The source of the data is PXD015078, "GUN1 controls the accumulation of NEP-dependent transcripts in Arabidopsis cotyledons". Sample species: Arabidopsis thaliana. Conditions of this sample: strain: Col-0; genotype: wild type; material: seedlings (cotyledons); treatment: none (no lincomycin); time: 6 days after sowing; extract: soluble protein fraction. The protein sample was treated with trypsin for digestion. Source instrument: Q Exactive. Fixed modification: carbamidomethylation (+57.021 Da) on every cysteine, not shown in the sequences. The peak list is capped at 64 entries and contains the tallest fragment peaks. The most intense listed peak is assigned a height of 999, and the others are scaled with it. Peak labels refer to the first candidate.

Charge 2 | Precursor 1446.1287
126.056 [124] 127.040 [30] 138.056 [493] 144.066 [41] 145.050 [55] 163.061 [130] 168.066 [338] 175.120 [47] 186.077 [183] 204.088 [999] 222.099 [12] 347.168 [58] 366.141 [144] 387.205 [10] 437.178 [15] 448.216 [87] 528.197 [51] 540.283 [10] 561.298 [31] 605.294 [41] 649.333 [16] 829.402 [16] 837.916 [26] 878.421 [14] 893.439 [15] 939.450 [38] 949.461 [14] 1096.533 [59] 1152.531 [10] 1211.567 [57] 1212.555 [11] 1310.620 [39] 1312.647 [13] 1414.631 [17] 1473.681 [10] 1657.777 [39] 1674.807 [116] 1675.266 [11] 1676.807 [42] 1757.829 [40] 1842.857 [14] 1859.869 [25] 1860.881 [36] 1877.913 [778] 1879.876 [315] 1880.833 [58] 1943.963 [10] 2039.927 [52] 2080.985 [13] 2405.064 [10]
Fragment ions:
175.120 y1
347.168 y3
448.216 y4
561.298 y5
893.439 y8
387.205 b4-H2O
649.333 b6-H2O
1310.620 b12-H2O
138.056 HexNAc fragment oxonium
144.066 HexNAc fragment oxonium
168.066 HexNAc-2H2O oxonium
186.077 HexNAc-H2O oxonium
204.088 HexNAc oxonium
366.141 HexHexNAc oxonium
528.197 Hex2HexNAc oxonium
837.916 Y0^2
939.450 Y1^2
1674.807 Y0
1877.913 Y1
2080.985 Y2
2405.064 Y4
Proposed sequence: FGLSYVDFAN(HexNAc2Hex5)ITGDR 90%
Modified residues: an N-glycan of composition HexNAc2Hex5 on N10
Mass error: +5.2 ppm
Measured neutral mass: 2890.243 Da